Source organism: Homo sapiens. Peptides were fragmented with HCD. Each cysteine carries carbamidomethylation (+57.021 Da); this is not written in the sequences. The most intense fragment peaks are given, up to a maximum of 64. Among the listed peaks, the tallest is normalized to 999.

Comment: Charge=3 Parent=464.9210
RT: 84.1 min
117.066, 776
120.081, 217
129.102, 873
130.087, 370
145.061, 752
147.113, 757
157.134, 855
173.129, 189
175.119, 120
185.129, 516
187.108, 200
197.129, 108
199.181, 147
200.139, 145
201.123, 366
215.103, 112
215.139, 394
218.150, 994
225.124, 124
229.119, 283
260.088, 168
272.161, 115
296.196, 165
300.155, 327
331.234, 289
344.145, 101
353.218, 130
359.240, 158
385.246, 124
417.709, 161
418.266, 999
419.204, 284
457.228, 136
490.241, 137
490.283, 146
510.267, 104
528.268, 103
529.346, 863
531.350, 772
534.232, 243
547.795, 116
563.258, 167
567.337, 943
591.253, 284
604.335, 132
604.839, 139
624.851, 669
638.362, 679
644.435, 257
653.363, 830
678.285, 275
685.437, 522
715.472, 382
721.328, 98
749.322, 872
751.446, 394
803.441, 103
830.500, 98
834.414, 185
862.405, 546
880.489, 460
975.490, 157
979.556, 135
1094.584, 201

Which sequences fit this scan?
SGDFRN[Deamidated]ALLSLAK (prob. 0.99)

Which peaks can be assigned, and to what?
| m/z | ion |
|---|---|
| 117.066 | a2 |
| 120.081 | imm(F) |
| 129.102 | y1-18 |
| 130.087 | y1-17 |
| 145.061 | b2 |
| 147.113 | y1 |
| 157.134 | internal AL-28 |
| 185.129 | internal AL |
| 200.139 | y2-18 |
| 201.123 | y2-17 |
| 218.150 | y2 |
| 260.088 | b3 |
| 272.161 | internal SLA |
| 300.155 | internal N[Deamidated]AL |
| 331.234 | y3 |
| 385.246 | internal ALLS |
| 418.266 | y4 |
| 419.204 | internal DFR |
| 490.241 | internal FRN[Deamidated]A |
| 531.350 | y5 |
| 534.232 | internal DFRN[Deamidated] |
| 563.258 | b5 |
| 567.337 | y10^2+ |
| 624.851 | y11^2+ |
| 644.435 | y6 |
| 653.363 | y12^2+ |
| 678.285 | b6 |
| 715.472 | y7 |
| 721.328 | a7 |
| 749.322 | b7 |
| 830.500 | y8 |
| 834.414 | a8 |
| 862.405 | b8 |
| 975.490 | b9 |

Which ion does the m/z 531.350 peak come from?
That peak, m/z 531.350, is y5: the last 5 residues (LSLAK), charge 1+.

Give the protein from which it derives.
Annexin A1 (ANXA1, P04083), residues 173 to 185.

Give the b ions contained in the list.
b2, b3, b5, b6, b7, b8 and b9.